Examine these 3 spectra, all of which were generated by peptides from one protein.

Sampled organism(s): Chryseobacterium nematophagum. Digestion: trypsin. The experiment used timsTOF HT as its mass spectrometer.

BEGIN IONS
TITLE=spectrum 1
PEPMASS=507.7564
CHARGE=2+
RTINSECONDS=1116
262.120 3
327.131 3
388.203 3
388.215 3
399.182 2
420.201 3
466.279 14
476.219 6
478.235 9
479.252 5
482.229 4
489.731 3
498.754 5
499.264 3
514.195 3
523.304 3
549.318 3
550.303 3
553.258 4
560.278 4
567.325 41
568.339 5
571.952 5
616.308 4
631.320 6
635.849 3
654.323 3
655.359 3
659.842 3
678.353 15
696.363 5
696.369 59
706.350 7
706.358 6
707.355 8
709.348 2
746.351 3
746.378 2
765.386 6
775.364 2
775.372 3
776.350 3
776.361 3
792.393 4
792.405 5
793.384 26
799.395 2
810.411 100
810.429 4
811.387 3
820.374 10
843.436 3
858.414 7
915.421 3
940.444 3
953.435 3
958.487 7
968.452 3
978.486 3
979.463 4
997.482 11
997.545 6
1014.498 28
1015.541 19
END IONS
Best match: GFNETYKR (0.99)
Matched peaks:
- y3, 466.279
- y4, 567.325
- y5, 696.369
- y6, 810.411
- y4-H2O, 549.318
- y4-NH3, 550.303
- y5-H2O, 678.353
- y6-H2O, 792.405
- y6-NH3, 793.384
- parent-H2O^2, 498.754
- parent, 1014.498
- internal-FN, 262.120

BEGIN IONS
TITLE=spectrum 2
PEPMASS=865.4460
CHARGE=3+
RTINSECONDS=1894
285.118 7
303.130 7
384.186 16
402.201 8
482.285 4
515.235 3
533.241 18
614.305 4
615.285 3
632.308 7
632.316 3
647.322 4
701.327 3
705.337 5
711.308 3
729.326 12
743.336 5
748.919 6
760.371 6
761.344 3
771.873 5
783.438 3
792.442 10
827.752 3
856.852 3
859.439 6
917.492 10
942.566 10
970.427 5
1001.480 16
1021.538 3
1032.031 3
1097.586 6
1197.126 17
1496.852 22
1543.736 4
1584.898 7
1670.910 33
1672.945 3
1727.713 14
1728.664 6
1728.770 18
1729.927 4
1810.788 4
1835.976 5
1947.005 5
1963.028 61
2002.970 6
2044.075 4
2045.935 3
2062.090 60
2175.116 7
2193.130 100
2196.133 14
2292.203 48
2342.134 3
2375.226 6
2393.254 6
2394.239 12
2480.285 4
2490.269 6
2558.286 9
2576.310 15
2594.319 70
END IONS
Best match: NSTVMVEYSSPNTNKPLHLGHIR (0.99)
Matched peaks:
- y4, 482.285
- y8, 942.566
- y13, 1496.852
- y13^2, 748.919
- y14^2, 792.442
- y15, 1670.910
- y16^2, 917.492
- y17, 1963.028
- y18, 2062.090
- y19, 2193.130
- y20, 2292.203
- y21, 2393.254
- y21^2, 1197.126
- y22, 2480.285
- b3, 303.130
- b4, 402.201
- b5, 533.241
- b6, 632.308
- b7, 761.344
- y14-H2O^2, 783.438
- y18-H2O, 2044.075
- y19-H2O, 2175.116
- y21-H2O, 2375.226
- b3-H2O, 285.118
- b4-H2O, 384.186
- b5-H2O, 515.235
- b6-H2O, 614.305
- b6-NH3, 615.285
- b7-H2O, 743.336
- parent-H2O^3, 859.439
- parent, 2594.319
- y21 iso1, 2394.239

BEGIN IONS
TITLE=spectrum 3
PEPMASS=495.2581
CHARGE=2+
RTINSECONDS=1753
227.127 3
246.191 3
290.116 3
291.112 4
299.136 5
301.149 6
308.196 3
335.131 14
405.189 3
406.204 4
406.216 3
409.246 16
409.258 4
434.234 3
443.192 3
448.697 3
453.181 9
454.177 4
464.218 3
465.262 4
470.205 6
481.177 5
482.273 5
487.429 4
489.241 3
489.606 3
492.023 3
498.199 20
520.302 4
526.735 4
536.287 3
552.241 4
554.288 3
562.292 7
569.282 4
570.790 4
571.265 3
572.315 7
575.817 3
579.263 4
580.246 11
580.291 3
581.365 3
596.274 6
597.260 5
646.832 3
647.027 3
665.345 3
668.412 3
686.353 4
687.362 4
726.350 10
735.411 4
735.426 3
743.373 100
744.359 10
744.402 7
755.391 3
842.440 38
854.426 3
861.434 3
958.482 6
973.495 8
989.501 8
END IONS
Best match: FVGNYYVK (0.99)
Matched peaks:
- y3, 409.246
- y4, 572.315
- y5, 686.353
- y6, 743.373
- y7, 842.440
- y6-NH3, 726.350
- internal-GNYY, 498.199

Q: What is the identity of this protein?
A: Arginine--tRNA ligase (argS, A0A3M7TKI0).

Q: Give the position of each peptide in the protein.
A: NSTVMVEYSSPNTNKPLHLGHIR (109-131), FVGNYYVK (189-196), GFNETYKR (256-263).

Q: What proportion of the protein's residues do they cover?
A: Coverage: 39 of 589 residues, 7%.